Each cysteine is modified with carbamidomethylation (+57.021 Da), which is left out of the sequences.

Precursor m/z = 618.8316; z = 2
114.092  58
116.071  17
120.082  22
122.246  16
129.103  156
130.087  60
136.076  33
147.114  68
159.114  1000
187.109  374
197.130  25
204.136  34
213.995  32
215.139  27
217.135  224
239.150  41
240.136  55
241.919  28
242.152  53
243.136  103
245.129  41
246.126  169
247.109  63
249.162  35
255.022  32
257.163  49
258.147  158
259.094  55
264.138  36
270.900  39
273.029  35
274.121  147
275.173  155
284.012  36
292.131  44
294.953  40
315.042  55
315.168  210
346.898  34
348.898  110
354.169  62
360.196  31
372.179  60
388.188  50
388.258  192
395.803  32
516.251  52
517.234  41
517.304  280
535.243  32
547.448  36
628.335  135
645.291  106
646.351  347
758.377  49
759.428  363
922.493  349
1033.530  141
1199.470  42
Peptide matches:
1. SVQYIEELQK 0.99
Mods: none | Chemical formula: C55H89N13O19 | Monoisotopic mass: 1235.6398 Da | Protein's organism: Homo sapiens
Matched peaks: 159.114 a_2 | 187.109 b_2 | 759.428 y_6 | 922.493 y_7 | 517.304 y_4 | 315.168 b_3 | 388.258 y_3 | 258.147 y_2-NH3 | 129.103 y_1-H2O | 275.173 y_2 | 1033.530 y_8-NH3 | 628.335 y_5-H2O | 243.136 internal IE | 147.114 y_1 | 354.169 internal IEE-H2O | 130.087 y_1-NH3 | 372.179 internal IEE | 259.094 internal EE | 242.152 internal LQ | 257.163 y_2-H2O | 292.131 internal QY | 264.138 internal QY-CO | 136.076 imm. Y | 535.243 internal YIEE | 215.139 internal IE-CO

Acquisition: Organism(s): Homo sapiens. Fragmentation type: HCD.